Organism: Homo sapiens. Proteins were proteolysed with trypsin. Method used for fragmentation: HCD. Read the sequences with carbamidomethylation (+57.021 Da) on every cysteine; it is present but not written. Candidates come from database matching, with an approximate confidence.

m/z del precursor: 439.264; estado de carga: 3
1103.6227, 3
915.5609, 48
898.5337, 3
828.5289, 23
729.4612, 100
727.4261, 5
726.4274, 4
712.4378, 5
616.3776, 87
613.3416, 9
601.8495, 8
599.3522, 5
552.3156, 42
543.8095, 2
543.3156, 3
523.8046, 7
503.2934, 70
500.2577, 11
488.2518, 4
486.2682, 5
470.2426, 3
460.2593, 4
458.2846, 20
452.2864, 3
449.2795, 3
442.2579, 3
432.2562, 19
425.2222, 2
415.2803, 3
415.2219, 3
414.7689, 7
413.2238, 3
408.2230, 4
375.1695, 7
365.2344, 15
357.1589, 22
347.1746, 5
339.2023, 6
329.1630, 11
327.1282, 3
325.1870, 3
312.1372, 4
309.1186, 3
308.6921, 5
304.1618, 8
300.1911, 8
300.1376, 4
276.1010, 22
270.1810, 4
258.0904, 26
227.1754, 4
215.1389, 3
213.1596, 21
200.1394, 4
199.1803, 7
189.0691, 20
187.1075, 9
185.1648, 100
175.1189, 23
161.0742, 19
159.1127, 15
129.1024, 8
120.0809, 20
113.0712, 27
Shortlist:
1) LVGMSVLLAKER, confident, 99%
PTMs: none | Intensity explained: 82% | From protein: Vacuolar protein-sorting-associated protein 36 (VPS36, Q86VN1) | Residues: 345-356 | Organism: Homo sapiens
Matched peaks: [(185.1648, "a2"), (729.4612, "y6"), (616.3776, "y5"), (503.2934, "y4"), (915.5609, "y8"), (552.3156, "y10++"), (258.0904, "int(GMS-H2O)"), (175.1189, "y1"), (828.5289, "y7"), (276.1010, "int(GMS)"), (213.1596, "b2"), (189.0691, "int(GM)"), (458.2846, "y8++"), (161.0742, "int(GM-CO)"), (432.2562, "y3"), (159.1127, "int(SV-CO)"), (365.2344, "y6++"), (187.1075, "int(SV)"), (304.1618, "y2"), (601.8495, "y11++"), (300.1911, "int(SVL)"), (375.1695, "int(VGMS)"), (523.8046, "y9++"), (414.7689, "y7++"), (199.1803, "int(LL-CO)"), (308.6921, "y5++"), (599.3522, "y5-NH3"), (486.2682, "y4-NH3"), (712.4378, "y6-NH3"), (270.1810, "b3"), (488.2518, "b5"), (227.1754, "int(LL)"), (460.2593, "a5"), (200.1394, "int(AK)"), (470.2426, "b5-H2O"), (1103.6227, "y10"), (449.2795, "y8-H2O++"), (543.3156, "y10-H2O++"), (898.5337, "y8-NH3")]